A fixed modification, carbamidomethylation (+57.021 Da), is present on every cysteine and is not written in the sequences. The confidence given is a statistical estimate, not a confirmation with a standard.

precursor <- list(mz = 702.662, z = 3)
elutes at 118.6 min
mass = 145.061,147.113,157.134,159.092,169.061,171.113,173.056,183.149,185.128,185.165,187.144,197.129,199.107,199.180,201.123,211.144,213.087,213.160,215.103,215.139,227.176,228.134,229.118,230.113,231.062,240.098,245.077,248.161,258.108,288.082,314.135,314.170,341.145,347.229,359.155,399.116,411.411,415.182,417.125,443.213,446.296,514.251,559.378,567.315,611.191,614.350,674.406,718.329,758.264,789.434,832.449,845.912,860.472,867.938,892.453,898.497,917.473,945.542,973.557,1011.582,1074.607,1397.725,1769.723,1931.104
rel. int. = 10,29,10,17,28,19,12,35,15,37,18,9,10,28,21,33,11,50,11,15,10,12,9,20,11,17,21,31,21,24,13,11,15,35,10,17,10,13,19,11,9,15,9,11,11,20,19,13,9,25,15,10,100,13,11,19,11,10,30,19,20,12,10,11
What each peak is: y1 +K (147.113) | y2 +T (248.161) | y3 +V (347.229) | y4 +V (446.296) | y5 +L (559.378) | y6 +D (674.406) | y7 +D (789.434) | y8 +A (860.472) | y9 +I (973.557) | y10 +T (1074.607) | b4 (417.125) | y4-NH3(2+) (215.139) | b2-H2O (169.061) | b4-H2O (399.116) | internal GDD (288.082) | internal ETQ-H2O (341.145) | internal ETQ (359.155) | internal IADD (415.182) | internal DDLV (443.213)
Candidate peptides:
1. [Acetyl]-SGDDETQEQTIADDLVVTK (prob. 99%)
Modifications: acetylation on the N-terminus; Elemental formula: C86H140N22O39; Share of listed intensity explained: 39%; Order not fixed by the main ion series: S1-D4, E5-Q9

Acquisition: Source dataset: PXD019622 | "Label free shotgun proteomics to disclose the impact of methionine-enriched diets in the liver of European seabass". The analysed material came from Dicentrarchus labrax. The sample: material: liver; time: 85 days of feeding. Proteolytic enzyme: trypsin. The instrument was Q Exactive.